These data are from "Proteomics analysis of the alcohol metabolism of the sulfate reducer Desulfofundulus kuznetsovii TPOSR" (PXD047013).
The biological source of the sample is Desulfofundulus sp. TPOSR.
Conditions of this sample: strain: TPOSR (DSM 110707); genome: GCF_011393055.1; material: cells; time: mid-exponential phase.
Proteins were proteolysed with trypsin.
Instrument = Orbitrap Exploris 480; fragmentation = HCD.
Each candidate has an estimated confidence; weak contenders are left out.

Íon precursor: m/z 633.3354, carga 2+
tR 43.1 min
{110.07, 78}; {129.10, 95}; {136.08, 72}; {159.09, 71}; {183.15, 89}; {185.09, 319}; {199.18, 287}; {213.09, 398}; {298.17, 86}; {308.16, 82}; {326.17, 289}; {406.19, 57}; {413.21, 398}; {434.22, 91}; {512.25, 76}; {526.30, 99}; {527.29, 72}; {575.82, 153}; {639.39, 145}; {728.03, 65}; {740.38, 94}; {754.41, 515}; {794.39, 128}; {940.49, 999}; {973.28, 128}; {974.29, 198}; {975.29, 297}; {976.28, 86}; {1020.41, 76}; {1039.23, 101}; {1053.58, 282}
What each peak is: 413.21 y3+ | 526.30 y4+ | 639.39 y5+ | 754.41 y6+ | 940.49 y7+ | 1053.58 y8+ | 527.29 y8++ | 575.82 y9++ | 213.09 b2+ | 326.17 b3+ | 512.25 b4+ | 129.10 y1-H2O+ | 308.16 b3-H2O+ | 185.09 a2+ | 298.17 a3+ | 110.07 imm H | 159.09 imm W
Candidate: DPIWDLIHEK
ID confidence: near certain
Also possible: n/a
Modified residues: none
Precursor mass error: +8.7 ppm
Explained intensity: 70%
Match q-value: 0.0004
Precursor neutral mass: 1264.656 Da
Cleavage: one end was not made by the enzyme
Order not shown by the fragments: H8-K10